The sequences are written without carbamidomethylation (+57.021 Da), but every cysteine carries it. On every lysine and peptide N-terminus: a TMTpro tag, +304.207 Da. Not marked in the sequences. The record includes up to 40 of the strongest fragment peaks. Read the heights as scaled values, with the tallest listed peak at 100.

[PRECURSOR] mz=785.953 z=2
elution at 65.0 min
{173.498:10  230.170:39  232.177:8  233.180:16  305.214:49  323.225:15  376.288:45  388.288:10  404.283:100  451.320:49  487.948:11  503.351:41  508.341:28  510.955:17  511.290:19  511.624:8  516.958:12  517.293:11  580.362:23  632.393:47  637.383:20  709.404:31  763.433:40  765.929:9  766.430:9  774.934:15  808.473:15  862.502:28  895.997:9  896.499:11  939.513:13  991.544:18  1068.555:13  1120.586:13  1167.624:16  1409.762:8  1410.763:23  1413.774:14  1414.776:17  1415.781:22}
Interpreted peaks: 451.32 [y1] | 580.36 [y2] | 709.40 [y3] | 808.47 [y4] | 939.51 [y5] | 1068.56 [y6] | 1167.62 [y7] | 404.28 [b1] | 503.35 [b2] | 632.39 [b3] | 763.43 [b4] | 862.50 [b5] | 991.54 [b6] | 1120.59 [b7] | 376.29 [a1] | 305.21 [whole tag]
Likeliest peptide: VVEMVEEK (0.99)
Mods: only the fixed ones
Cleavages seen: 7 of 7
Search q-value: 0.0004
Precursor neutral mass: 1569.891 Da
Order not shown by the fragments: none

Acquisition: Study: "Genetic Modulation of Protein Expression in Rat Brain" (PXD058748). Sample: Rattus norvegicus. The sample: material: whole brain. Digestion: trypsin. Fragmentation: HCD; instrument: Orbitrap Fusion.